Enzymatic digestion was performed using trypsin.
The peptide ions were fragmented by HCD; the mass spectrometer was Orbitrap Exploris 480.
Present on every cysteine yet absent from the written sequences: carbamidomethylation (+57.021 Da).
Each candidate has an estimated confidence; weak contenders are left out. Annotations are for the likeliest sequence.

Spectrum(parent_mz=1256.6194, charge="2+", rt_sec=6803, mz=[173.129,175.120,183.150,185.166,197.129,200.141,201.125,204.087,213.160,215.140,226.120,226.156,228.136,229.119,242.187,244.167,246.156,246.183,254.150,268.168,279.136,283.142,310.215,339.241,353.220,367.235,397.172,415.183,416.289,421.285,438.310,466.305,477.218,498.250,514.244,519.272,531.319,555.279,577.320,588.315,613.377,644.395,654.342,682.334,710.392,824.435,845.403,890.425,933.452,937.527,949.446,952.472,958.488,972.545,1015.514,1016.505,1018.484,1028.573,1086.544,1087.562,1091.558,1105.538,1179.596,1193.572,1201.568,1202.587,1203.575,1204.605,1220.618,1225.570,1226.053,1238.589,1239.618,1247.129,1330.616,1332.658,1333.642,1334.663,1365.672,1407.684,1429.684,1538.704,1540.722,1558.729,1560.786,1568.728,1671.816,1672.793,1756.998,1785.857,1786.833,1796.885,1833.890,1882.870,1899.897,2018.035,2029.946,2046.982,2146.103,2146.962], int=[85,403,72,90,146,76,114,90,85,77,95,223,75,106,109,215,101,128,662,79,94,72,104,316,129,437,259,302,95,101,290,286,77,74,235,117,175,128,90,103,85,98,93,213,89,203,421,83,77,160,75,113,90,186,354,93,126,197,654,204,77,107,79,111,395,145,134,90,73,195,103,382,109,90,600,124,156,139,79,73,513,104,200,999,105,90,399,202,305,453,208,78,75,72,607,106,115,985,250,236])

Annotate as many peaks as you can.
175.12,y1 +R
246.16,y2 +A
519.27,y4 +CI
682.33,y5 +Y
845.40,y6 +Y
958.49,y7 +I
1015.51,y8 +G
1086.54,y9 +A
1201.57,y10 +D
1330.62,y11 +E
1429.68,y12 +V
1558.73,y13 +E
1671.82,y14 +I
1785.86,y15 +N
1899.90,y16 +N
2046.98,y17 +F
1179.60,y20²⁺ +VLV
254.15,b3 +GPV
367.24,b4 +L
466.31,b5 +V
613.38,b6 +F
1540.72,y13-H2O
1882.87,y16-NH3
2029.95,y17-NH3
710.39,b7-NH3
824.44,b8-NH3
937.53,b9-NH3
226.16,a3
339.24,a4
438.31,a5
185.17,int VL-CO
197.13,int PV
200.14,int NI-CO
201.13,int EV-CO
213.16,int VL
228.14,int NI
229.12,int EV
310.22,int PVL
415.18,int VEDA

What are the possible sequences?
GPVLVFNNIEVEDAGIYYCIAR, probability 90%